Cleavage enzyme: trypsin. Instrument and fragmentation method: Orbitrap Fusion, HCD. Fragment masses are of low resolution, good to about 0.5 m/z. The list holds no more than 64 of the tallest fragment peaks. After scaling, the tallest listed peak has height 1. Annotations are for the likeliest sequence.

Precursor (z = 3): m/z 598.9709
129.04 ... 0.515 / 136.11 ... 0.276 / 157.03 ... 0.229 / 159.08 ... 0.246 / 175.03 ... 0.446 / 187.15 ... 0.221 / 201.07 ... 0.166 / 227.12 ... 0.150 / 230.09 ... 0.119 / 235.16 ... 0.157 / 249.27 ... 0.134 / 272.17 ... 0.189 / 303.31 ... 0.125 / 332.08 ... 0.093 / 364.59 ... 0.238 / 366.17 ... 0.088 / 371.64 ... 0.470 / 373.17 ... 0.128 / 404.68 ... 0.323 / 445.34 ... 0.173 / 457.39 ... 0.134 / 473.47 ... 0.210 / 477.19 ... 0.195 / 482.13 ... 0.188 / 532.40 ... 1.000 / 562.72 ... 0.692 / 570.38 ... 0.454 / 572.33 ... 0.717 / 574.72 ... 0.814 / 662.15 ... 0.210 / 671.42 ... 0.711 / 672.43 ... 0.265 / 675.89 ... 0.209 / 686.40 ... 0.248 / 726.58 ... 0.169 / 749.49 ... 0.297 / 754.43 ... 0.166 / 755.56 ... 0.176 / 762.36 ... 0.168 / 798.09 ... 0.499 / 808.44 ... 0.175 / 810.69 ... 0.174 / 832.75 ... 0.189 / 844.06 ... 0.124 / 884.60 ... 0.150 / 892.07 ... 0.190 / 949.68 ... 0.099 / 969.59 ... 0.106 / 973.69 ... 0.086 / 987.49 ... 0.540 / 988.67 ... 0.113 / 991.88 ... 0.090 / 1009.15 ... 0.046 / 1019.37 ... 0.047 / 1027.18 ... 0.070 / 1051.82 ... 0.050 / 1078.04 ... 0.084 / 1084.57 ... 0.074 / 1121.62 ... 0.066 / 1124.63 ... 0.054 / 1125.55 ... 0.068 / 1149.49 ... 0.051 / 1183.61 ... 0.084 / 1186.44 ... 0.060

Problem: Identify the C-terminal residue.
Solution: R, arginine.

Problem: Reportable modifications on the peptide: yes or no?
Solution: No, none.

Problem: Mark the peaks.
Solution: 175.03 y1; 473.47 y4; 572.33 y5; 671.42 y6; 808.44 y7; 404.68 y7^2; 675.89 y12^2; 570.38 y15^3; 445.34 b4; 686.40 b7; 987.49 b9; 1124.63 b10; 562.72 b10^2; 662.15 b12^2; 754.43 b14^2; 227.12 b2-17; 159.08 imm(W); 672.43 y6 M+1; 988.67 b9 M+1

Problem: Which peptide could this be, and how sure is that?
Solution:
1. SRSNPGSWDHVVGQIR | 0.99

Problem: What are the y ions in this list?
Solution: y1, y4, y5, y6, y7, y12 and y15.

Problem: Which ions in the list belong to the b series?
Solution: b4, b7, b9, b10, b12 and b14.